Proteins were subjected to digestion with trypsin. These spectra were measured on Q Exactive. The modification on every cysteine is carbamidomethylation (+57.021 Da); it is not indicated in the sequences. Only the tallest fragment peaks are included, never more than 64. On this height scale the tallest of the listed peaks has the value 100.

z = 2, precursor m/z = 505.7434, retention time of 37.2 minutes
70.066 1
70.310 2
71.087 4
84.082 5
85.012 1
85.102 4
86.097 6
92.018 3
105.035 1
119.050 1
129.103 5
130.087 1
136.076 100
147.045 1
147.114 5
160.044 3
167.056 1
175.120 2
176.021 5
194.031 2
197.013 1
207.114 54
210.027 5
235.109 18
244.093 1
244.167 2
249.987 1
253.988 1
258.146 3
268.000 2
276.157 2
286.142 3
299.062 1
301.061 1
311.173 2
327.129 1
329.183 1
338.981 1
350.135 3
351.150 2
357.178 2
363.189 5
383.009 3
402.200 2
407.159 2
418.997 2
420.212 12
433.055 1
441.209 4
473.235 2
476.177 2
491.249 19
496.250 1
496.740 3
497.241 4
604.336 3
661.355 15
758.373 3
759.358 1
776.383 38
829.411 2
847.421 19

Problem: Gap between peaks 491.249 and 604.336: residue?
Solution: The residue mass of leucine or isoleucine (L/I) is 113.084, which matches the gap of 113.087.

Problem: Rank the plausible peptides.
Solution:
  YAN(+0.98)GIAGSEK | 99%

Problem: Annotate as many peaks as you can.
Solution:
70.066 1 ?
70.310 2 ?
71.087 4 ?
84.082 5 imm K-NH3
85.012 1 ?
85.102 4 ?
86.097 6 imm L/I
92.018 3 ?
105.035 1 ?
119.050 1 ?
129.103 5 y1-H2O
130.087 1 y1-NH3
136.076 100 imm Y
147.045 1 ?
147.114 5 y1
160.044 3 ?
167.056 1 ?
175.120 2 ?
176.021 5 ?
194.031 2 ?
197.013 1 ?
207.114 54 a2
210.027 5 ?
235.109 18 b2
244.093 1 int(AN(+0.98)G)
244.167 2 ?
249.987 1 ?
253.988 1 ?
258.146 3 y2-H2O
268.000 2 ?
276.157 2 y2
286.142 3 int(N(+0.98)GI)
299.062 1 ?
301.061 1 ?
311.173 2 ?
327.129 1 ?
329.183 1 int(IAGS)
338.981 1 ?
350.135 3 b3
351.150 2 ?
357.178 2 int(AN(+0.98)GI)
363.189 5 y3
383.009 3 ?
402.200 2 y4-H2O
407.159 2 b4
418.997 2 ?
420.212 12 y4
433.055 1 ?
441.209 4 ?
473.235 2 y5-H2O
476.177 2 ?
491.249 19 y5
496.250 1 ?
496.740 3 prec-H2O++
497.241 4 ?
604.336 3 y6
661.355 15 y7
758.373 3 y8-H2O
759.358 1 y8-NH3
776.383 38 y8
829.411 2 y9-H2O
847.421 19 y9

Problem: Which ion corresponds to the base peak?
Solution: Ion: imm Y. m/z: 136.076. Corresponds to the immonium ion of tyrosine.

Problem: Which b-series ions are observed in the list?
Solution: b2, b3 and b4.

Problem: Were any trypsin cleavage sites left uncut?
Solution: Zero.